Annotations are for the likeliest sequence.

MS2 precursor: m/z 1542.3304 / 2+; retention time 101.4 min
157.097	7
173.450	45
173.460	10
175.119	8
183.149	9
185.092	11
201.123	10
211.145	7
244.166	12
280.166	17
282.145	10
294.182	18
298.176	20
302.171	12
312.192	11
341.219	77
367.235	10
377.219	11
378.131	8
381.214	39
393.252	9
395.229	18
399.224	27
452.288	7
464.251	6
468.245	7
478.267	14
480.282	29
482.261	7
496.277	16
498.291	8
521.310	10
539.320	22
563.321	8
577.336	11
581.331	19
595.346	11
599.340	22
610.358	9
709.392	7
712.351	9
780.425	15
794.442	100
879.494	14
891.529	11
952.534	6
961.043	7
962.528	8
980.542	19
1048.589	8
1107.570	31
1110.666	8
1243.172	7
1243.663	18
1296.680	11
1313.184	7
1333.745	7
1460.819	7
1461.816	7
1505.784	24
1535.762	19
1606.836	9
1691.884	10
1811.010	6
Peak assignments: {"244.166": "y2+ +PK", "341.219": "y3+ +P", "539.320": "y5+ +PT", "610.358": "y6+ +A", "794.442": "y8+ +PS", "1107.570": "y11+ +PTD", "1505.784": "y15+", "1606.836": "y16+ +T", "1243.172": "y25++", "185.092": "b2+ +SP", "298.176": "b3+ +I", "399.224": "b4+ +T", "498.291": "b5+ +V", "599.340": "b6+ +T", "521.310": "y5-H2O+", "280.166": "b3-H2O+", "381.214": "b4-H2O+", "480.282": "b5-H2O+", "581.331": "b6-H2O+", "157.097": "a2+", "183.149": "internal PI-CO", "201.123": "internal TV", "211.145": "internal PI", "282.145": "internal PPS", "294.182": "internal PIT-H2O", "302.171": "internal TVT", "312.192": "internal PIT", "395.229": "internal VTPP", "496.277": "internal PPSIT", "595.346": "internal PPSITV", "1243.663": "y25++ isotope"}
Assignment: SPITVTPPSITVNAVTPLSTPTDPSAPTPPK [fairly high]
Elemental formula: C138H227N33O46 | Calculated monoisotopic mass: 3082.6438 Da | Bond coverage: 13 of 30 | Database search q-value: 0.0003 | From protein: Autotransporter domain-containing protein (HMPREF0397_1624, D5REI9) | Organism: Fusobacterium nucleatum

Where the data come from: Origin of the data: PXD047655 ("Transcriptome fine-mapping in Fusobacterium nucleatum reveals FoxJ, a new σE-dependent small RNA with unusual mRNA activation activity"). The sample analysed here came from Fusobacterium nucleatum subsp. nucleatum ATCC 23726. Recorded for this sample: strain: ATCC 23726; material: cells; genome: NZ_CP028109.1. The proteins were cleaved with trypsin. Fragmentation by HCD; spectra measured on Orbitrap Fusion.